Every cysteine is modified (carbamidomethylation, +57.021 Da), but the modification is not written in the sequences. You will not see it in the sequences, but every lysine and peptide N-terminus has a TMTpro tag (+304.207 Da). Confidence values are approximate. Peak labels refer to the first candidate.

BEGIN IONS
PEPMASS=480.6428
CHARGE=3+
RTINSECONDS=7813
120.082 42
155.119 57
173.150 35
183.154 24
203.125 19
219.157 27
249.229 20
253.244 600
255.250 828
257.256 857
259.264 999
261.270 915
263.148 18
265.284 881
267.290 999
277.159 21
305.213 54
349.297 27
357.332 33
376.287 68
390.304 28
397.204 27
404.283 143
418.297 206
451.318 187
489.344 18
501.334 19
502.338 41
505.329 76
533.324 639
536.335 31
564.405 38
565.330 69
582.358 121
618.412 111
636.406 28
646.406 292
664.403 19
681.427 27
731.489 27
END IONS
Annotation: b2 533.324, b3 646.406, y1 451.318, b1 404.283, y2 582.358, a3 618.412, a2 505.329, y2-NH3 565.330, a1 376.287, cleaved tag 305.213, y3 681.427, y3-NH3 664.403
Potential peptides:
1. VELLVMK (98%)
PTMs: only the fixed ones
Molecular formula: C54[13C]14H120N10[15N]4O16S
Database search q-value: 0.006
Stretches of unproven order: none

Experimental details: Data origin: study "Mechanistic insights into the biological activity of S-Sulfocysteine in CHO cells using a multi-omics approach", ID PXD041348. The material is from Cricetulus griseus. The sample: run type: fraction series; strain: CHO-K1 GS; material: cells; extract: tryptic peptides, high pH reversed-phase fraction; fraction: fraction 4. The proteins underwent trypsin digestion. Acquisition was done on timsTOF Pro.